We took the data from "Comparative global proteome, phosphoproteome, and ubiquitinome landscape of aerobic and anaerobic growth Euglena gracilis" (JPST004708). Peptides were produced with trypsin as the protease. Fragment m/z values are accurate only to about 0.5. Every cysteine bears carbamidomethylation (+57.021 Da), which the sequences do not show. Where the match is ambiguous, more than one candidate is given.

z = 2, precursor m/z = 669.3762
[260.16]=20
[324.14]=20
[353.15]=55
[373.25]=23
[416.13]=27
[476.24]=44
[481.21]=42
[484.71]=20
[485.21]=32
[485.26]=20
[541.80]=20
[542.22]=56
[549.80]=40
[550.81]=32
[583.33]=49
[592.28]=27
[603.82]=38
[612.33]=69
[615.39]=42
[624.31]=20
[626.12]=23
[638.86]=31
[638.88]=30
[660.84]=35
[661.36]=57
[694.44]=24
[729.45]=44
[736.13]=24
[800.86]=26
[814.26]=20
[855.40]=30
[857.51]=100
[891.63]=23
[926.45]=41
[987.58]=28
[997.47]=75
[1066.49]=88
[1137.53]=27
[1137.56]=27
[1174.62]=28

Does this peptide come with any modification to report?
Yes (cyclisation to pyroglutamate on the N-terminus and a diglycine remnant of ubiquitin on K7).

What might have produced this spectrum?
* (pyro)-QQLQQNK(gg)ILK (high)

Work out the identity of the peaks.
[(857.51, "y6"), (661.36, "precursor-NH3(2+)"), (353.15, "b3"), (729.45, "y5"), (615.39, "y4"), (481.21, "b4"), (549.80, "y8(2+)"), (1174.62, "b9-NH3"), (592.28, "b5-NH3"), (373.25, "y3"), (260.16, "y2")]

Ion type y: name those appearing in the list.
y2, y3, y4, y5, y6 and y8.

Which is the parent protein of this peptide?
Heat shock protein 90 (Q6WGI6), residues 349 to 358 (not unique: other genes encoding it, 1).